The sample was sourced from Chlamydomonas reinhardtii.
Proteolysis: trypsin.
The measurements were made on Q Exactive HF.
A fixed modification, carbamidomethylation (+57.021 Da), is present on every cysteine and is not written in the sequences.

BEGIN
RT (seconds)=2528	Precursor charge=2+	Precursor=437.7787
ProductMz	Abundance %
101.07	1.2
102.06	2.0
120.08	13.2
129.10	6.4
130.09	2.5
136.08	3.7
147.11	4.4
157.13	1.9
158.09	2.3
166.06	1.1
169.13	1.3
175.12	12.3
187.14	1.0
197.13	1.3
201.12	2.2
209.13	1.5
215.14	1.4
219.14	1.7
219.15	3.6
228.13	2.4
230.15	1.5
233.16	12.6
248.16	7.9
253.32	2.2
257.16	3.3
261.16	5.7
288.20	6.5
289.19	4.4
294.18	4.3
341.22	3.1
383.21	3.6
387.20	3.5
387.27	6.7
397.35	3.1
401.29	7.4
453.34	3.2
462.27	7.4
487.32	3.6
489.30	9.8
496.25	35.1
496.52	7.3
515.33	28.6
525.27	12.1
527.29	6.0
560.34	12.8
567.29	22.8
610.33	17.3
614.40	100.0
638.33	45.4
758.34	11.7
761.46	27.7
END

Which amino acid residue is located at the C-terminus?
R = arginine.

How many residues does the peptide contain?
7 residues long.

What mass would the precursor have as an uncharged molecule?
Computed: 873.543 Da. Method: (m/z − 1.00728) × 2.

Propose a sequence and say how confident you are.
LFVQLVR - 99%

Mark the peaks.
614.40: y(5), 515.33: y(4), 761.46: y(6), 120.08: F immonium, 233.16: a(2), 175.12: y(1), 387.27: y(3), 261.16: b(2), 257.16: y(2)-17, 341.22: internal VQL, 228.13: internal VQ, 158.09: y(1)-17, 101.07: Q immonium

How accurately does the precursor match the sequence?
Expected m/z 437.7791; deviation -0.9 ppm.